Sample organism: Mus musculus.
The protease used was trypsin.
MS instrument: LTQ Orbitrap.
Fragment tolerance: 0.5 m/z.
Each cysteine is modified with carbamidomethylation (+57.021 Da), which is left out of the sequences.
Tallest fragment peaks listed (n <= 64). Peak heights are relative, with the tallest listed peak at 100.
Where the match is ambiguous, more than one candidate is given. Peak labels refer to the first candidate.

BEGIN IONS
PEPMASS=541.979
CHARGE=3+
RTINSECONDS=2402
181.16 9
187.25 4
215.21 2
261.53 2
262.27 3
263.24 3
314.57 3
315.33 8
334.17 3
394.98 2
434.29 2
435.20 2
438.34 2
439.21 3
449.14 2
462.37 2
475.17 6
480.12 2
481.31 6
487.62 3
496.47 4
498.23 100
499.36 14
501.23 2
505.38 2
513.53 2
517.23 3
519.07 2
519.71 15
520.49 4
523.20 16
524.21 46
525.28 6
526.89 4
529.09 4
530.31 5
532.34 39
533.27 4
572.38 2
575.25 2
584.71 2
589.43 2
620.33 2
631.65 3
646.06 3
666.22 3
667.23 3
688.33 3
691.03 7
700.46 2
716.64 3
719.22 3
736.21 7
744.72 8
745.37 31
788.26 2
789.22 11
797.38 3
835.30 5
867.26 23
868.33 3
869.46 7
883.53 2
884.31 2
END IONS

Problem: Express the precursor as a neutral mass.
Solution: A neutral mass of 1622.915 Da follows from (m/z − 1.00728) × 3.

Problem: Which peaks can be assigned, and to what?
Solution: 181.16 is y(1) | 315.33 is y(2) | 688.33 is y(5) | 789.22 is y(6) | 631.65 is y(10)^2 | 745.37 is y(13)^2 | 475.17 is b(5) | 835.30 is b(8) | 524.21 is b(10)-18^2

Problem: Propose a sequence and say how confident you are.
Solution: K[Label:13C(6)]GVAINFVTEEDK[Label:13C(6)]R[Label:13C(6)] [secure, 99%]

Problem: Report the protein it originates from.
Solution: Eukaryotic initiation factor 4A-II (Eif4a2, P10630), residues 370 to 383.